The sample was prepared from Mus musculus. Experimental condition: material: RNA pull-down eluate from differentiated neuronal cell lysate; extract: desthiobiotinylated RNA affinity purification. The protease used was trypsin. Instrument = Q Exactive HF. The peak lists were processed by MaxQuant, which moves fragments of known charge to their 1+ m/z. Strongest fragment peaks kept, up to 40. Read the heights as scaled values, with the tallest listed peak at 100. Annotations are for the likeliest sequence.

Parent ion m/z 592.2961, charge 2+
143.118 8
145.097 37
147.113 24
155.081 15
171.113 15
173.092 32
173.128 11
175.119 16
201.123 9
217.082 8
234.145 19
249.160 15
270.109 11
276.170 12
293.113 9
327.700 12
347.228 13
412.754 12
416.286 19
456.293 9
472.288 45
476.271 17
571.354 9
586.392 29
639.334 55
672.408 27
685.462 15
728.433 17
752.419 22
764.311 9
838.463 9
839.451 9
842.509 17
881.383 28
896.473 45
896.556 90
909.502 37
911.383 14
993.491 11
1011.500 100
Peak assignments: 147.113 [y1 +K], 234.145 [y2 +S], 347.228 [y3 +I], 476.271 [y4 +E], 639.334 [y5 +Y], 752.419 [y6 +L], 839.451 [y7 +S], 896.473 [y8 +G], 1011.500 [y9 +D], 173.092 [b2 +AT], 993.491 [y9-H2O], 155.081 [b2-H2O], 270.109 [b3-H2O], 145.097 [a2], 173.128 [internal-SL-CO], 201.123 [internal-SL], 217.082 [internal-TD], 293.113 [internal-YE]
Call: ATDGSLYEISK
Reliability: 0.99
Modifications: none; Theoretical neutral mass: 1182.5768 Da; Error: +0.7 ppm; Explained intensity: 49%; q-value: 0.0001; Source protein: Pseudouridylate synthase PUS7L (Pus7l, Q8CE46)